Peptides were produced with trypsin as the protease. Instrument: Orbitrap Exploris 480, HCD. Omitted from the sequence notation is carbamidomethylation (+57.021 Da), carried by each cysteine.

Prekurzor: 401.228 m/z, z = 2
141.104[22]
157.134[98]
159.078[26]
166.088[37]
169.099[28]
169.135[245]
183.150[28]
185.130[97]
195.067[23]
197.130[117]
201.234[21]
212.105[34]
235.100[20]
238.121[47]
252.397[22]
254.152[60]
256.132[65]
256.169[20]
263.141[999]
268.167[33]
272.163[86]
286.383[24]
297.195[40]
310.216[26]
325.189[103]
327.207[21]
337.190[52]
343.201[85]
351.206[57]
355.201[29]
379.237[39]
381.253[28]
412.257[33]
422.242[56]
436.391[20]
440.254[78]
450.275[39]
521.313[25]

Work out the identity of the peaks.
int. AP-CO = 141.104, a2 = 157.134, int. AS = 159.078, y1 = 166.088, int. AP = 169.099, int. PV-CO = 169.135, b2 = 185.130, int. PV = 197.130, int. SAP-H2O = 238.121, b3-H2O = 254.152, int. SAP = 256.132, y2 = 263.141, int. APV = 268.167, b3 = 272.163, b4-H2O = 325.189, b4 = 343.201, int. SAPV = 355.201, a5 = 412.257, b5-H2O = 422.242, b5 = 440.254, b6-H2O = 521.313

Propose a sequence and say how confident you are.
LASAPVPF
P(correct): 99%

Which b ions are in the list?
b2, b3, b4 and b5.

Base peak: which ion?
m/z 263.141 is identified as y2, representing the last 2 residues (PF), charge 1+.

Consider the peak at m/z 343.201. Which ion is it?
The ion b4 gives the peak at m/z 343.201; it corresponds to the first 4 residues (LASA), charge 1+.

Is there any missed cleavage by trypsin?
None present.